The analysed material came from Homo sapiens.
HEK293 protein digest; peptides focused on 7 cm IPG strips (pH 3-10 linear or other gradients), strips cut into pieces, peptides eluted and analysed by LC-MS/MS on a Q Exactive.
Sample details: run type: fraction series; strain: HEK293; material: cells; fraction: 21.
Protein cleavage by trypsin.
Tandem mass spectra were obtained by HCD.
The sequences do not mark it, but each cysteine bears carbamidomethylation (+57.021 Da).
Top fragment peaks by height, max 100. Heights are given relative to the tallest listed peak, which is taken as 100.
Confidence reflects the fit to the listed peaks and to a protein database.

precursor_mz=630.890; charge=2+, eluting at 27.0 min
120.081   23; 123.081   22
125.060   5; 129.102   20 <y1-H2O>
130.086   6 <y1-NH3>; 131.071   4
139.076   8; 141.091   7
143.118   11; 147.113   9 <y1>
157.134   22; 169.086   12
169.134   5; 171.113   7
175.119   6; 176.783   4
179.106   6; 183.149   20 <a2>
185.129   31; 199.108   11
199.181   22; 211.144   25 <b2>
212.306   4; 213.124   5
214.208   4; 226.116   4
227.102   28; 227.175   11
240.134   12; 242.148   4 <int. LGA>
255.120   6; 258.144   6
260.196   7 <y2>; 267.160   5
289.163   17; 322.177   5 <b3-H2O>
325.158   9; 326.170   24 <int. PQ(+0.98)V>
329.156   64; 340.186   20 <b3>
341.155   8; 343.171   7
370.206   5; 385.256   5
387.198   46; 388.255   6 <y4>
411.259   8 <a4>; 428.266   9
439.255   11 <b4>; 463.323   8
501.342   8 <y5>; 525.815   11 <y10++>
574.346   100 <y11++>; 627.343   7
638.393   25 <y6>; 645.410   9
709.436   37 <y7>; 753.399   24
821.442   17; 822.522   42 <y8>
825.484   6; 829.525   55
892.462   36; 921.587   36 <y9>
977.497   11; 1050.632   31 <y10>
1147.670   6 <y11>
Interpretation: LPQ(+0.98)VLAHLGALK, probability 99%
Monoisotopic mass: 1259.7602 Da
Matched intensity: 42%
Bond coverage: 10 of 11
Organism: Homo sapiens
Precursor neutral mass: 1259.765 Da